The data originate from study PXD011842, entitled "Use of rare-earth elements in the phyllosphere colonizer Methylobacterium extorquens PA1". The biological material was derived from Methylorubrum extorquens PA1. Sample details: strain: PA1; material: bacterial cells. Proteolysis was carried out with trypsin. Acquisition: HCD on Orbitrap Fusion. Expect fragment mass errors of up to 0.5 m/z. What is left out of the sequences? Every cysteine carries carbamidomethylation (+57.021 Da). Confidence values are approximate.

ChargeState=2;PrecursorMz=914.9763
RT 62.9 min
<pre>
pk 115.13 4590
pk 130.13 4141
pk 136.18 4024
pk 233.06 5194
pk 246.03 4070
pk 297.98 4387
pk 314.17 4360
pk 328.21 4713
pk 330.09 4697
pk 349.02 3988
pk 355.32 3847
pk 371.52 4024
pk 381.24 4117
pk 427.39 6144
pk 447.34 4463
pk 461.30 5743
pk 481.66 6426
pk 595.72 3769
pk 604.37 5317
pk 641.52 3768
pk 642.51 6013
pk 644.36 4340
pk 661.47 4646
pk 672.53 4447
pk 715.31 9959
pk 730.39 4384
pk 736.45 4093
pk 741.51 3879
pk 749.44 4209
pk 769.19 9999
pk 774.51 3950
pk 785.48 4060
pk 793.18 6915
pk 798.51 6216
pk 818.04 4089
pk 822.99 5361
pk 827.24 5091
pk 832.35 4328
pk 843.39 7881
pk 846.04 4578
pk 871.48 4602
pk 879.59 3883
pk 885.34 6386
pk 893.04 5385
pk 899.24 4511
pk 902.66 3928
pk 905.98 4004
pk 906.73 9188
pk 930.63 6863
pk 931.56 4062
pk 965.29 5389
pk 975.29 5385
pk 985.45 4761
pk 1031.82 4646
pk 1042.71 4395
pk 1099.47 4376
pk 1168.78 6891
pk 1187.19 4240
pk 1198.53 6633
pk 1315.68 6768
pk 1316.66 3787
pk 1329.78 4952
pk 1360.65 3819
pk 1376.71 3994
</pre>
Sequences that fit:
1) AIELSFHTGPDSIGGSLK | confident, 99%
Elemental formula: C81H129N21O27
Calculated mass: 1827.9367 Da
Precursor mass error: +0.7 ppm
Bonds covered: 9 of 17
Order not fixed by the main ion series: G9-I13, G14-K18
Fragment matches:
<pre>
pk 115.13 4590 <?>
pk 130.13 4141 <?>
pk 136.18 4024 <?>
pk 233.06 5194 <?>
pk 246.03 4070 <?>
pk 297.98 4387 <?>
pk 314.17 4360 <b3>
pk 328.21 4713 <?>
pk 330.09 4697 <?>
pk 349.02 3988 <?>
pk 355.32 3847 <?>
pk 371.52 4024 <?>
pk 381.24 4117 <?>
pk 427.39 6144 <b4>
pk 447.34 4463 <?>
pk 461.30 5743 <y5>
pk 481.66 6426 <?>
pk 595.72 3769 <?>
pk 604.37 5317 <?>
pk 641.52 3768 <?>
pk 642.51 6013 <?>
pk 644.36 4340 <?>
pk 661.47 4646 <y7 or b6>
pk 672.53 4447 <?>
pk 715.31 9959 <?>
pk 730.39 4384 <?>
pk 736.45 4093 <?>
pk 741.51 3879 <?>
pk 749.44 4209 <?>
pk 769.19 9999 <?>
pk 774.51 3950 <?>
pk 785.48 4060 <?>
pk 793.18 6915 <?>
pk 798.51 6216 <b7>
pk 818.04 4089 <?>
pk 822.99 5361 <y16^2>
pk 827.24 5091 <?>
pk 832.35 4328 <?>
pk 843.39 7881 <?>
pk 846.04 4578 <?>
pk 871.48 4602 <?>
pk 879.59 3883 <y17^2>
pk 885.34 6386 <?>
pk 893.04 5385 <?>
pk 899.24 4511 <?>
pk 902.66 3928 <?>
pk 905.98 4004 <prec-H2O^2>
pk 906.73 9188 <?>
pk 930.63 6863 <y10>
pk 931.56 4062 <y10 M+1>
pk 965.29 5389 <?>
pk 975.29 5385 <?>
pk 985.45 4761 <?>
pk 1031.82 4646 <y11>
pk 1042.71 4395 <?>
pk 1099.47 4376 <?>
pk 1168.78 6891 <y12>
pk 1187.19 4240 <?>
pk 1198.53 6633 <?>
pk 1315.68 6768 <y13>
pk 1316.66 3787 <y13 M+1>
pk 1329.78 4952 <?>
pk 1360.65 3819 <?>
pk 1376.71 3994 <?>
</pre>